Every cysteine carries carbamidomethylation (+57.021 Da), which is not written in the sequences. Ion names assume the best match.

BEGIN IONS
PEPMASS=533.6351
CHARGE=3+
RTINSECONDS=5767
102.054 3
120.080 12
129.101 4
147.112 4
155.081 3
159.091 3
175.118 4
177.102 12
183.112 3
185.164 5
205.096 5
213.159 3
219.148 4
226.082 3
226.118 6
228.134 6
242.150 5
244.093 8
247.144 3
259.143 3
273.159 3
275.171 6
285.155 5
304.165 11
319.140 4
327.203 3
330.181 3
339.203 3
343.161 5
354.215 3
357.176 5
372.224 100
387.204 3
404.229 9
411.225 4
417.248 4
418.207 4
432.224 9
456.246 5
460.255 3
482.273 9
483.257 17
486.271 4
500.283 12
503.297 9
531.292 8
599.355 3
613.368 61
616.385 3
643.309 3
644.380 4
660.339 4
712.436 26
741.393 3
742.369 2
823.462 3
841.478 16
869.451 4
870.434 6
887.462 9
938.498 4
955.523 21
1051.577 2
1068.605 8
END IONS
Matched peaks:
* 147.112 = y1
* 275.171 = y3
* 372.224 = y4
* 500.283 = y5
* 613.368 = y6
* 712.436 = y7
* 841.478 = y8
* 955.523 = y9
* 1068.605 = y10
* 228.134 = b3
* 285.155 = b4
* 432.224 = b5
* 531.292 = b6
* 644.380 = b7
* 887.462 = b9
* 129.101 = y1-18
* 354.215 = y4-18
* 483.257 = y5-17
* 823.462 = y8-18
* 938.498 = y9-17
* 1051.577 = y10-17
* 741.393 = b8-17
* 869.451 = b9-18
* 870.434 = b9-17
* 404.229 = a5
* 503.297 = a6
* 616.385 = a7
* 155.081 = PG internal
* 177.102 = GF-28 internal
* 185.164 = VL-28 internal
* 205.096 = GF internal
* 213.159 = VL internal
* 219.148 = FV-28 internal
* 226.082 = NE-18 internal
* 226.118 = QP internal
* 242.150 = LQ internal
* 244.093 = NE internal
* 247.144 = FV internal
* 304.165 = GFV internal
* 327.203 = VLN internal
* 339.203 = LQP internal
* 343.161 = NEV internal
* 357.176 = LNE internal
* 417.248 = IGFV internal
* 456.246 = VLNE internal
* 102.054 = imm E
* 120.080 = imm F
Peptide: GGIGFVLNEVLQPGAK
Conf.: 0.99
Modifications: none | Elemental formula: C73H119N19O21 | Calculated monoisotopic mass: 1597.8828 Da | Mass error: +0.4 ppm | Intensity explained: 89% | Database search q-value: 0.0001 | From protein: Photosynthetic NDH subunit of subcomplex B 2, chloroplastic (KIW84_032995, A0A9D4XZ08) | Residues: 105-120 | Neutral mass: 1597.883 Da | Order not fixed by the main ion series: G1-I3, G14-A15

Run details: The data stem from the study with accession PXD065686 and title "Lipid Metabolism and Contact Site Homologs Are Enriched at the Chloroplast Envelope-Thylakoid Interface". Sample origin: Lathyrus oleraceus. Experimental condition: material: chloroplast membrane fraction; extract: sucrose gradient membrane fraction, in-gel tryptic digest. Protein digestion was performed with trypsin. MS instrument: Orbitrap Eclipse.